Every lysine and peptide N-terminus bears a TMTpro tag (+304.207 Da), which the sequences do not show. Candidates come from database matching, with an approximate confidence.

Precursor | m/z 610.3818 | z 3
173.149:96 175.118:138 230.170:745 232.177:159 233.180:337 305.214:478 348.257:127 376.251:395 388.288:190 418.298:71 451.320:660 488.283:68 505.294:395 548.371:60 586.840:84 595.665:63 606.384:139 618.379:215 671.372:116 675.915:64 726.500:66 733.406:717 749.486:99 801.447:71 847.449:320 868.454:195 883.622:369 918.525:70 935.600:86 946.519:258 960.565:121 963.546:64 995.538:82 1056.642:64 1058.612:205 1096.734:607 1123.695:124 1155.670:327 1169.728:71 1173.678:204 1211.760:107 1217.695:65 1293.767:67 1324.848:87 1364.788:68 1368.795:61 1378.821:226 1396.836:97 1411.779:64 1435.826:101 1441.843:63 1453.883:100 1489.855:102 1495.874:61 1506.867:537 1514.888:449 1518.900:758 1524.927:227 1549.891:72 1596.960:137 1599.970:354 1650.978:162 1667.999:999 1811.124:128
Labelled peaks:
- 451.320: y1+
- 883.622: y2+
- 1096.734: y4+
- 1211.760: y5+
- 606.384: y5++
- 1324.848: y6+
- 1453.883: y7+
- 376.251: b1+
- 505.294: b2+
- 618.379: b3+
- 733.406: b4+
- 847.449: b5+
- 946.519: b6+
- 1378.821: b7+
- 348.257: a1+
- 918.525: a6+
- 305.214: cleaved tag
Best candidate: AEIDNVKK
Confidence: very high
Modified residues: only the fixed ones
Molecular formula: C63[13C]21H144N14[15N]6O23
Monoisotopic mass: 1828.1240 Da
Error: -0.2 ppm
Explained intensity: 38%
Bond coverage: 7 of 7
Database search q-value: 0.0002
Protein match: Keratin, type II cytoskeletal 5 (KRT5, P13647)
Location: 398-405
Organism: Homo sapiens
Measured neutral mass: 1828.124 Da
Order taken from the database: none

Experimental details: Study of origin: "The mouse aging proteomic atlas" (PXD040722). The sample material stems from Mus musculus. enzyme=trypsin. Instrument for these spectra: Orbitrap Fusion Lumos.